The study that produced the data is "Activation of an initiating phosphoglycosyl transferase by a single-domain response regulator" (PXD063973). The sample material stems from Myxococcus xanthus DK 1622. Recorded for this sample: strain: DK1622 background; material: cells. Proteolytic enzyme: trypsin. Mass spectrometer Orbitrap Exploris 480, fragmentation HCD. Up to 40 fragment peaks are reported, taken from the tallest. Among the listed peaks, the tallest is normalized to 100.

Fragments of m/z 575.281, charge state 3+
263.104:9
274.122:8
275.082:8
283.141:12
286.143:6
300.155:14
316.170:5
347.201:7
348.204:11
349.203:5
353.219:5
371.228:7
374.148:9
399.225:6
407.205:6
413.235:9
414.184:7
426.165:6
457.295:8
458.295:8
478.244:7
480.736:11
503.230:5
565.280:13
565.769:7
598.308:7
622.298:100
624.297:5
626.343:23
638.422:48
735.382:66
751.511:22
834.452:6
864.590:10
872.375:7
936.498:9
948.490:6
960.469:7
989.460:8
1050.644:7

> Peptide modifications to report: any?
Yes, list carbamidomethylation on C8.

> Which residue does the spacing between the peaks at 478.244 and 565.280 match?
Gap of 87.036 observed, consistent with residue mass 87.032 for serine (S).

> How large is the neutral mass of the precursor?
1722.821 Da, where the mass equals 3 times (m/z − 1.00728).

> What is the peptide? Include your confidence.
GATAMAIC[+57.0215]NVIGSAMTR [99%]

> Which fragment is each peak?
274.122 = internal IC[+57.0215] | 275.082 = internal C[+57.0215]N | 283.141 = y5 2+ | 316.170 = internal MAI | 374.148 = internal C[+57.0215]NV | 407.205 = y3 | 414.184 = b5-H2O | 478.244 = y4 | 503.230 = b6 | 565.280 = y5 | 598.308 = b7-H2O | 622.298 = y6 | 735.382 = y7 | 834.452 = y8 | 872.375 = b9-H2O | 948.490 = y9 | 989.460 = b10

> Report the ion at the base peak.
m/z 622.298 is due to y6, that is, the last 6 residues (GSAMTR), charge 1+.

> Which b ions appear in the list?
b6 and b10.

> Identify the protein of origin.
Glutamine--fructose-6-phosphate aminotransferase [isomerizing] (glmS, A0AAE6FX39), residues 367 to 383.

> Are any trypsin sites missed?
No missed sites.